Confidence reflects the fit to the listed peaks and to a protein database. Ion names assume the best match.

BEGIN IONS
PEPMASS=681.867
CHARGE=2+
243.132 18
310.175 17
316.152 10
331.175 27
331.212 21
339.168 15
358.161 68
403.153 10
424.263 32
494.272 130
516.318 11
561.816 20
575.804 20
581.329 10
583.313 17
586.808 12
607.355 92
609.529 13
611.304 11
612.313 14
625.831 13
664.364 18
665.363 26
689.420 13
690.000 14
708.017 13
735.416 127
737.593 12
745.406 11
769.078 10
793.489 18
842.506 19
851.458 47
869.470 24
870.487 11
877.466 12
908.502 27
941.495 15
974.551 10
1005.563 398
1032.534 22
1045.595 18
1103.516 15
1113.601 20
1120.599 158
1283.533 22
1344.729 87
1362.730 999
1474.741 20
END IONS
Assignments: 331.212 y3, 494.272 y4, 607.355 y5, 735.416 y6, 1120.599 y9, 243.132 b2, 869.470 b7, 1032.534 b8, 339.168 b3-H2O, 611.304 b5-NH3, 851.458 b7-H2O, 1113.601 b9-H2O, 1362.730 precursor
Hits:
1. ELNGK[hydroxyisobutyryl]QIYVGR [0.90]
Modifications: hydroxyisobutyrylation on K5
Cleavages seen: 5 of 10
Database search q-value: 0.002
From protein: Polyadenylate-binding protein 1 (Pabpc1, P29341)
Location: 255-265
Organism: Mus musculus
Observed mass: 1361.719 Da
Order not shown by the fragments: E1-L2, N3-K5, V9-R11

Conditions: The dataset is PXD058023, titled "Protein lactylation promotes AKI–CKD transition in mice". Derived from Mus musculus. The peptides result from digestion with trypsin. Instrument = timsTOF Pro. The peak lists were processed by MaxQuant, which moves fragments of known charge to their 1+ m/z.